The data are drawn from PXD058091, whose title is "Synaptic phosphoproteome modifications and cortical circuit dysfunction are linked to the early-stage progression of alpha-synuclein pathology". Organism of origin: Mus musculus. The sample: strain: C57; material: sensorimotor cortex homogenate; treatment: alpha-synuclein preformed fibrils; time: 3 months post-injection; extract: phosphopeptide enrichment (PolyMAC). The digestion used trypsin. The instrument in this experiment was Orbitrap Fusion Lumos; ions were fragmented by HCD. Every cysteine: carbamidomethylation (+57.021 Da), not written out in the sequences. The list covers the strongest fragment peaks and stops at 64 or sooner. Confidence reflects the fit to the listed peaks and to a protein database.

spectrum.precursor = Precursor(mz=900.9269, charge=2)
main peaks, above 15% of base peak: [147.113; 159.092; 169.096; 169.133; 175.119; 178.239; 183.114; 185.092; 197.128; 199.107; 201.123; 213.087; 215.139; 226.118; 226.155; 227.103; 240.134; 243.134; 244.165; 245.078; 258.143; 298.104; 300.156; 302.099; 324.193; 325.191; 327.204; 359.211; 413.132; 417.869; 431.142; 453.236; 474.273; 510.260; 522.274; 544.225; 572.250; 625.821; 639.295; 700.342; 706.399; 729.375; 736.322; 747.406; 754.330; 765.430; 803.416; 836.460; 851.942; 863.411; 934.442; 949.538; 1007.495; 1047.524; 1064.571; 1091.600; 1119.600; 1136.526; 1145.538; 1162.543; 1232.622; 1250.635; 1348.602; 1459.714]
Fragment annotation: 147.113 is y1, 244.165 is y2, 572.250 is y4, 700.342 is y5, 863.411 is y6, 934.442 is y7, 1047.524 is y8, 1162.543 is y9, 1348.602 is y11, 324.193 is b3, 453.236 is b4, 510.260 is b5, 639.295 is b6, 754.330 is b7, 226.155 is y2-H2O, 327.204 is y3-H3PO4, 474.273 is y4-H3PO4, 765.430 is y6-H3PO4, 836.460 is y7-H3PO4, 949.538 is y8-H3PO4, 1064.571 is y9-H3PO4, 1145.538 is y9-NH3, 1250.635 is y11-H3PO4, 625.821 is y11-H3PO4^2+, 736.322 is b7-H2O, 1459.714 is b13-H3PO4, 183.114 is a2, 851.942 is parent-H3PO4^2+, 215.139 is internal-LE-CO, 243.134 is internal-LE, 245.078 is internal-ED, 300.156 is internal-LEG, 302.099 is internal-GED, 431.142 is internal-EGED
Rank 1: [Gln->pyro-Glu]-QVLEGEDIAYKFT[Phospho]PK - 99%
Elemental formula: C80H122N17O28P; Theoretical neutral mass: 1799.8383 Da; Matched intensity: 68%; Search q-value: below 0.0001; From protein: Lamin-B2 (Lmnb2, P21619); Residues: 482-496; Measured neutral mass: 1799.839 Da; Order taken from the database: Q1-L3, F12-T13